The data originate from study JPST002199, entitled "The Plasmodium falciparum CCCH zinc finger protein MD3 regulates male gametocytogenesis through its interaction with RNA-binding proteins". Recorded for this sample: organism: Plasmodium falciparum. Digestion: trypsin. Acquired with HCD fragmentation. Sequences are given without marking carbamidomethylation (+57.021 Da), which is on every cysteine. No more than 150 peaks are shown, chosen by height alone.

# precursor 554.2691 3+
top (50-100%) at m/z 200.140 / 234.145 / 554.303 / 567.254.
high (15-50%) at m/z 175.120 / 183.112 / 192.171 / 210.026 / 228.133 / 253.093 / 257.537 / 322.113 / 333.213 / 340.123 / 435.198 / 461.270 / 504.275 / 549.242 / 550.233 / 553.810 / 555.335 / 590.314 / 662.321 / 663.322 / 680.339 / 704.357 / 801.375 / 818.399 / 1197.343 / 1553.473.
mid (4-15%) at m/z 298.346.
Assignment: NIDHSIYNNEQVSK
ID confidence: confident
Close rivals: none
Modified residues: none | Calculated monoisotopic mass: 1659.7853 Da | Bonds covered: 9 of 13 | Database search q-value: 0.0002 | Neutral mass: 1659.785 Da | Stretches of unproven order: N1-I2, D3-S5, S13-K14
Fragment matches: 200.140 a2, 234.145 y2, 567.254 b5, 253.093 int. DH, 590.314 y5, 662.321 b6-18, 228.133 b2, 704.357 y6, 801.375 y7-17, 818.399 y7, 680.339 b6, 663.322 b6-18+i, 549.242 b5-18, 340.123 int. DHS, 333.213 y3, 322.113 int. DHS-18, 461.270 y4, 550.233 b5-17